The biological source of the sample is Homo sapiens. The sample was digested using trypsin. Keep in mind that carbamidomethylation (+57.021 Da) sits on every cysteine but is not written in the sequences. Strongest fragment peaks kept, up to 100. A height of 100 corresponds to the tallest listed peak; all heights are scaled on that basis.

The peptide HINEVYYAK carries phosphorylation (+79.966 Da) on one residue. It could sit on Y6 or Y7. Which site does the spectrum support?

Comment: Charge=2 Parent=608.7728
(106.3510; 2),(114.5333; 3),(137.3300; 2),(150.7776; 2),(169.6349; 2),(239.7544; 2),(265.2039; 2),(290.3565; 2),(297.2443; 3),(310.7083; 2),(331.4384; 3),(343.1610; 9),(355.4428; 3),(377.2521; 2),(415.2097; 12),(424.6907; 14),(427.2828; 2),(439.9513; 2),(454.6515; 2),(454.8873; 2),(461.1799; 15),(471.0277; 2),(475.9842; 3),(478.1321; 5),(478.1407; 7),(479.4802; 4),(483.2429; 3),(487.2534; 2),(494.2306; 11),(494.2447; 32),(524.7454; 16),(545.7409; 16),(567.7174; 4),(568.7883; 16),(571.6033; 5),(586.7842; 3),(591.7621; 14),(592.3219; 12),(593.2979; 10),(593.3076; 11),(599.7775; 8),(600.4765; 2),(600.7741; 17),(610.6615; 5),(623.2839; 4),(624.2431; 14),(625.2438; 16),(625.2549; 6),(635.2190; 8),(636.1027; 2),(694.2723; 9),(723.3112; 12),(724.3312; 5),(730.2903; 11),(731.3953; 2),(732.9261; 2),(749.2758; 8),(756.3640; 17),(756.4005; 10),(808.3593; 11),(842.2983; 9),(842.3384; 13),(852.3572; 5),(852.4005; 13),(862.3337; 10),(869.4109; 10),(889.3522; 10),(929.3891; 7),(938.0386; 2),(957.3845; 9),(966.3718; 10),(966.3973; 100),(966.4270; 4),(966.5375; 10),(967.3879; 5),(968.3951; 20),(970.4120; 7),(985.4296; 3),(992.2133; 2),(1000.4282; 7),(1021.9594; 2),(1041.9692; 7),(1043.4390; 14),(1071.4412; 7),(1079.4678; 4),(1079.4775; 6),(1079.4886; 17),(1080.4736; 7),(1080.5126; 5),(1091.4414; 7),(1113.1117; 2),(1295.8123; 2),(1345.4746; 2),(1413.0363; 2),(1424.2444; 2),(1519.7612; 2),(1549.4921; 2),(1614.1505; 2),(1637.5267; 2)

So it is Y7: HINEVYY(+79.97)AK. For y3 at 461.1799 and b6 at 756.3640, Y7 gives a match and placement on Y6 gives none.

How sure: 0.99
Peak labels:
y7: 966.3973
b6: 756.3640
y3: 461.1799
y4: 624.2431
y5: 723.3112
b4: 494.2306
b5: 593.3076
int(NEV): 343.1610
prec-H2O++: 599.7775
int(YY(+79.97)A): 478.1407
y8 isotope: 1080.4736
y8: 1079.4775
y6: 852.3572